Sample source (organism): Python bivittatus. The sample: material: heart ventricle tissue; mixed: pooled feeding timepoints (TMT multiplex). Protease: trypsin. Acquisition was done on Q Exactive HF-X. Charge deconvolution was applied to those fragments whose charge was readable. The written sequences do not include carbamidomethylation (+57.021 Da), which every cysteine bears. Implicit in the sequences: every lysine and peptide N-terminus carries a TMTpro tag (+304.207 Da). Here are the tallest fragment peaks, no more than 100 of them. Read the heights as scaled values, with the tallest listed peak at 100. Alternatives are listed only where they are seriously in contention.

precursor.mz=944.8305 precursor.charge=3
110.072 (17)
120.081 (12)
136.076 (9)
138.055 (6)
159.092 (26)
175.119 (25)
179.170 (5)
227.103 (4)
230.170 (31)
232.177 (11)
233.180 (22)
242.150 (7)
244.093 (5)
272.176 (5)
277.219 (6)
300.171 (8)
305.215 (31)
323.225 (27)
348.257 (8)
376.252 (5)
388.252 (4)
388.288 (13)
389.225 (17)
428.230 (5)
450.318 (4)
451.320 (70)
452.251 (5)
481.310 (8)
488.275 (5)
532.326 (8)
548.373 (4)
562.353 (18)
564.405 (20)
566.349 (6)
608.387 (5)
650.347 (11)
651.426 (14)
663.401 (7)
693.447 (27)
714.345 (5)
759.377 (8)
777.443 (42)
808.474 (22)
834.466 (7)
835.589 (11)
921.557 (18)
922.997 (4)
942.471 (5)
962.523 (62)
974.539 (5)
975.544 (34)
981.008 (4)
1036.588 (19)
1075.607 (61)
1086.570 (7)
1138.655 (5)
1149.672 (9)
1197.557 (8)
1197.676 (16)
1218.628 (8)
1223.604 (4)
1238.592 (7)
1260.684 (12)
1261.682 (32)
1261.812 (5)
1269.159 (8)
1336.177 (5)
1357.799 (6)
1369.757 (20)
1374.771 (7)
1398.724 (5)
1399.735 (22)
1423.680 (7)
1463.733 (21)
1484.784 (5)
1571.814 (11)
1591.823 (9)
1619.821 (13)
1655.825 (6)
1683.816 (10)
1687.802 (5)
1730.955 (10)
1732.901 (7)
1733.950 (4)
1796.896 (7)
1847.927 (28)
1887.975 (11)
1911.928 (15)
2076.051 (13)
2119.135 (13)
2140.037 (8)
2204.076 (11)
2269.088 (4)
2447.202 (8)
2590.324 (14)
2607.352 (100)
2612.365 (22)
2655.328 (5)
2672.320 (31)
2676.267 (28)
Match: M[Oxidation]FDKN[Deamidated]SDGYIDLDELK (0.98)
Mods: oxidation on M1 and deamidation on N5; Calculated mass: 2831.4721 Da; Bond coverage: 12 of 15; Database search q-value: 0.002; From protein: Calglandulin (TNNC1, A0A9F2R9L1); Location: 103-118; Precursor neutral mass: 2831.470 Da; Order not shown by the fragments: F2-D3, K4-N5, G8-Y9
Fragment ions: immonium F at 120.081, immonium Y at 136.076, tag ion at 305.215, y1 at 451.320, b1 at 452.251, y2 at 564.405, b3-CH4SO at 650.347, y3 at 693.447, b3 at 714.345, y4 at 808.474, y5 at 921.557, y6 at 1036.588, y7 at 1149.672, b5-CH4SO at 1197.676, b5 at 1261.682, y9 at 1369.757, b7-CH4SO at 1399.735, b7 at 1463.733, y10 at 1484.784, y11 at 1571.814, b9-CH4SO at 1619.821, a9 at 1655.825, b9 at 1683.816, b10-CH4SO at 1732.901, b10 at 1796.896, b11-CH4SO at 1847.927, b11 at 1911.928, b13-CH4SO at 2076.051, y13 at 2119.135, b13 at 2140.037, b14 at 2269.088